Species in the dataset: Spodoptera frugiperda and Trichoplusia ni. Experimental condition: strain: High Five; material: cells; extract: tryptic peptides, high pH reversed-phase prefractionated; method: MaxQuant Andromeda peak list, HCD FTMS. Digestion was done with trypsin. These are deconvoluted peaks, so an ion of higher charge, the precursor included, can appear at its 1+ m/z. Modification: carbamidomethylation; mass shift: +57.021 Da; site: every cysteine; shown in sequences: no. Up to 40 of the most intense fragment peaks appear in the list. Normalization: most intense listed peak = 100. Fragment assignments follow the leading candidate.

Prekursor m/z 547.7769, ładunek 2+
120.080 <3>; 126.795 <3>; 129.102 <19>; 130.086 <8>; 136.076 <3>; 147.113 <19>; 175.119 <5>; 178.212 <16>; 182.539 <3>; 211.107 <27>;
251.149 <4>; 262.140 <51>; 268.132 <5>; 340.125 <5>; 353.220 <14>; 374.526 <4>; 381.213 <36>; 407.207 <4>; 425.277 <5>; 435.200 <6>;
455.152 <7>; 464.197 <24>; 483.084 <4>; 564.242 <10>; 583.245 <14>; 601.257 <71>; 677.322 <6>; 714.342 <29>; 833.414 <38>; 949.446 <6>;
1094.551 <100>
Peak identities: y1 +K 147.113 | y2 +D 262.140 | y4 +SD 464.197 | y5 +H 601.257 | y6 +I 714.342 | b2 +LN[-17.0265] 211.107 | b3 +G 268.132 | b4 +L 381.213 | b8 833.414 | y1-H2O 129.102 | y1-NH3 130.086 | y5-H2O 583.245 | a4 353.220 | prec 1094.551 | int(IH) 251.149 | int(HSD) 340.125 | int(HSDD) 455.152
Top candidate: LN[-17.0265]GLIHSDDK
Reliability: moderate, 75%
Neutral mass: 1093.539 Da